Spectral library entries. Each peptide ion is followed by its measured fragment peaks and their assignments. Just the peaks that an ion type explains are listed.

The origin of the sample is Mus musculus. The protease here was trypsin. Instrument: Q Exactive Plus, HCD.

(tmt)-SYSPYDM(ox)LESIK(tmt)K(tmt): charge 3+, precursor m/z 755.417
> 136.08 = 12 = immonium Y
> 230.17 = 77 = whole tag
> 289.21 = 9 = a1
> 317.20 = 18 = b1
> 376.15 = 9 = internal PYD
> 376.27 = 27 = y1
> 423.81 = 4 = y3++
> 452.27 = 10 = a2
> 467.33 = 14 = y4++
> 480.26 = 14 = b2
> 531.85 = 3 = y5++
> 539.30 = 8 = a3
> 567.30 = 25 = b3
> 588.39 = 5 = y6++
> 687.42 = 3 = internal ESIK(tmt)
> 733.53 = 10 = y2
> 734.08 = 100 = precursor-CH4SO+++
> 827.41 = 4 = b5
> 846.61 = 3 = y3
> 933.65 = 8 = y4
> 942.44 = 21 = b6
> 1025.48 = 3 = b7-CH4SO
> 1062.69 = 5 = y5
> 1267.60 = 3 = b9-CH4SO
ID confidence: 99%

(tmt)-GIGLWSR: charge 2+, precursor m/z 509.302
> 112.09 = 11 = immonium R-NH3
> 158.09 = 25 = y1-NH3
> 159.09 = 48 = immonium W
> 175.12 = 100 = y1
> 230.17 = 84 = whole tag
> 245.12 = 13 = y2-NH3
> 262.15 = 6 = y2
> 287.19 = 12 = b1
> 372.28 = 8 = a2
> 400.27 = 11 = b2
> 431.20 = 8 = y3-NH3
> 457.29 = 43 = b3
> 500.30 = 8 = precursor-H2O++
> 542.38 = 18 = a4
> 570.38 = 40 = b4
> 618.33 = 8 = y5
> 728.46 = 8 = a5
> 756.46 = 13 = b5
ID confidence: 98%